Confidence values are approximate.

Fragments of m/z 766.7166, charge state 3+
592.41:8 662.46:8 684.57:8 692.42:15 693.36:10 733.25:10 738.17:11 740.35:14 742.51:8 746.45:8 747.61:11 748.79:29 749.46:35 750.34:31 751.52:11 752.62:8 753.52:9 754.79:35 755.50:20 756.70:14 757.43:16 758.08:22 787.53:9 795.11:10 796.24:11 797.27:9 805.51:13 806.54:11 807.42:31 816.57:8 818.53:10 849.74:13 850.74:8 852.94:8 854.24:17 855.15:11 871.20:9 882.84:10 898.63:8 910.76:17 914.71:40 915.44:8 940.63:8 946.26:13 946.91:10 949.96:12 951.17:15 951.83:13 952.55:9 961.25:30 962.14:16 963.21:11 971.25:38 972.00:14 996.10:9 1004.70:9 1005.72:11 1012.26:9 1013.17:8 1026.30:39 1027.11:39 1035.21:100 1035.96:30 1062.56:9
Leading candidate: TQQLSNDHVC(+57.02)YFLYQILR (0.99)
PTMs: carbamidomethylation on C10
Calculated mass: 2297.1263 Da
Explained intensity: 24%
Bond coverage: 9 of 17
Measured neutral mass: 2297.128 Da
Assignments:
592.41 8 b10++
662.46 8 n/a
684.57 8 n/a
692.42 15 y5+
693.36 10 n/a
733.25 10 n/a
738.17 11 n/a
740.35 14 n/a
742.51 8 n/a
746.45 8 n/a
747.61 11 n/a
748.79 29 n/a
749.46 35 n/a
750.34 31 n/a
751.52 11 n/a
752.62 8 n/a
753.52 9 n/a
754.79 35 n/a
755.50 20 n/a
756.70 14 n/a
757.43 16 n/a
758.08 22 n/a
787.53 9 y6-H2O+ or b7+
795.11 10 n/a
796.24 11 n/a
797.27 9 n/a
805.51 13 y6+
806.54 11 n/a
807.42 31 n/a
816.57 8 n/a
818.53 10 n/a
849.74 13 n/a
850.74 8 n/a
852.94 8 n/a
854.24 17 n/a
855.15 11 n/a
871.20 9 y13++
882.84 10 n/a
898.63 8 n/a
910.76 17 n/a
914.71 40 y14++
915.44 8 n/a
940.63 8 b15-H2O++
946.26 13 n/a
946.91 10 n/a
949.96 12 n/a
951.17 15 n/a
951.83 13 n/a
952.55 9 y7+
961.25 30 n/a
962.14 16 n/a
963.21 11 n/a
971.25 38 y15++
972.00 14 n/a
996.10 9 n/a
1004.70 9 n/a
1005.72 11 n/a
1012.26 9 n/a
1013.17 8 n/a
1026.30 39 n/a
1027.11 39 n/a
1035.21 100 y16++
1035.96 30 n/a
1062.56 9 b17++

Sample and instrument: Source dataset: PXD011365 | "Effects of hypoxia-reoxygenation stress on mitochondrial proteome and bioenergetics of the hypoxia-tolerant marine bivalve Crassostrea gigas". The sample analysed here came from Magallana gigas. Conditions of this sample: material: gill mitochondria; extract: phosphoprotein-enriched mitochondrial proteins. The digesting enzyme was trypsin. MS2 resolution: low (0.5 m/z tolerance).